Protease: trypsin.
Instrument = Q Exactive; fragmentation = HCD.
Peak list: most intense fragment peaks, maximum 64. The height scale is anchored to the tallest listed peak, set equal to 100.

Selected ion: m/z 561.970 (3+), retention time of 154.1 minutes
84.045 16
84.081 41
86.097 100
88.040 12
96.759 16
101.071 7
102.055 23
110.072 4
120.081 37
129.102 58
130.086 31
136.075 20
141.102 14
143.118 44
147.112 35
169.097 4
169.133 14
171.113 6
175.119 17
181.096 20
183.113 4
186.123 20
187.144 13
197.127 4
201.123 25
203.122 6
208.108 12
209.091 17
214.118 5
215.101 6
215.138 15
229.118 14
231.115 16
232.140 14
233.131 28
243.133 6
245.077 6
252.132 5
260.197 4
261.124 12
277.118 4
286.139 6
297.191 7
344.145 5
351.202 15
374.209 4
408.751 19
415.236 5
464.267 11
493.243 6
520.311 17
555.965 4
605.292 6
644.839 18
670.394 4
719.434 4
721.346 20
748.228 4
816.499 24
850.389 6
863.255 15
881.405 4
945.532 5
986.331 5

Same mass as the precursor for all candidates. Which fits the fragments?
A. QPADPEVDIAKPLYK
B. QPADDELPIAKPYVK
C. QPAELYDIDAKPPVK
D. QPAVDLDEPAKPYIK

Result: D, QPAVDLDEPAKPYIK.

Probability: 0.99
What each peak is: y1 147.112, y2 260.197, y4 520.311, y6 719.434, y7 816.499, y7(2+) 408.751, y8 945.532, y11(2+) 644.839, y1-H2O 129.102, y1-NH3 130.086, y8-H2O(2+) 464.267, b2-H2O 208.108, b2-NH3 209.091, b5-H2O 493.243, b7-H2O 721.346, b8-H2O 850.389, a1 101.071, p-H2O(3+) 555.965, internal AVD 286.139, internal PAK 297.191, internal DLD 344.145, internal PYI 374.209, internal PAKPYI 670.394, E-H2O immonium 84.045, K-NH3 immonium 84.081, L/I immonium 86.097, D immonium 88.040, E immonium 102.055, Y immonium 136.075